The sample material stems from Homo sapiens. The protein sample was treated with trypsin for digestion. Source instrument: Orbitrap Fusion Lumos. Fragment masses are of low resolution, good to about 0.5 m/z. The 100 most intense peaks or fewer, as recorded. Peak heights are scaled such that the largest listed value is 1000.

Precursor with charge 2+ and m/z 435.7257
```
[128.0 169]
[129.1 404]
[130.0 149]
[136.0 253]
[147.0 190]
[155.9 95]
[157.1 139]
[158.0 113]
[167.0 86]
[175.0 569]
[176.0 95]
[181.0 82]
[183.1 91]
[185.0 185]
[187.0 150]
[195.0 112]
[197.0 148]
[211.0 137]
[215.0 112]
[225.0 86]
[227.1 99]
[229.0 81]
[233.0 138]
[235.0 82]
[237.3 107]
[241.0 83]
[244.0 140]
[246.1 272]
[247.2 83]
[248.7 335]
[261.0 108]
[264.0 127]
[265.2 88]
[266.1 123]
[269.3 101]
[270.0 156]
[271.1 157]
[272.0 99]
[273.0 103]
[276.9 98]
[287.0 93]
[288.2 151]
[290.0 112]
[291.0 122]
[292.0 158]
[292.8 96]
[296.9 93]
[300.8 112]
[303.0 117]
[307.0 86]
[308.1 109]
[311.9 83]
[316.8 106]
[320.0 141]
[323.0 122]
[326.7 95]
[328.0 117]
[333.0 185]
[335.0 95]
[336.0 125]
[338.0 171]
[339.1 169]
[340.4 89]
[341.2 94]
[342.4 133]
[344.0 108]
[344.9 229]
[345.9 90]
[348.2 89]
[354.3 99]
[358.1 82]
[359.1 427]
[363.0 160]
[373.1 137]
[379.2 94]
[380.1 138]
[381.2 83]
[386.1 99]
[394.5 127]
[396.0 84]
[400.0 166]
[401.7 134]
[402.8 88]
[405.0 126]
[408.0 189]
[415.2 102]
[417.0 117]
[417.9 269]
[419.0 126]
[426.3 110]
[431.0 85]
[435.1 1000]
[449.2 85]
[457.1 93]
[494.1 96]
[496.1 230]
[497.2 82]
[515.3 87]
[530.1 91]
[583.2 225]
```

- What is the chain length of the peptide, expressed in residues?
  The peptide is 8 residues long.

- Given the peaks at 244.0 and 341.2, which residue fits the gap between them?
  The difference is 97.2, which corresponds to proline (P), residue mass 97.1.

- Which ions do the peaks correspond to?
  175.0 y1+ +R; 288.2 y2+ +L; 344.9 y3+ +G; 530.1 y5+ +GQ; 244.0 b2+ +QD; 341.2 b3+ +P; 583.2 b6+ +GQG; 227.1 b2-NH3+; 323.0 b3-H2O+

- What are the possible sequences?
  QDPGQGLR
Probability correct: 95%

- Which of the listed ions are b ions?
  b2, b3 and b6.

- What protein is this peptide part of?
  T cell receptor beta variable 19 (TRBV19, A0A075B6N1), residues 56 to 63; the same sequence is also encoded elsewhere (other genes: 1).

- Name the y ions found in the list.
  y1, y2, y3 and y5.

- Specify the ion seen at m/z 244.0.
  At m/z 244.0 the ion is b2+, which denotes the first 2 residues (QD), charge 1+.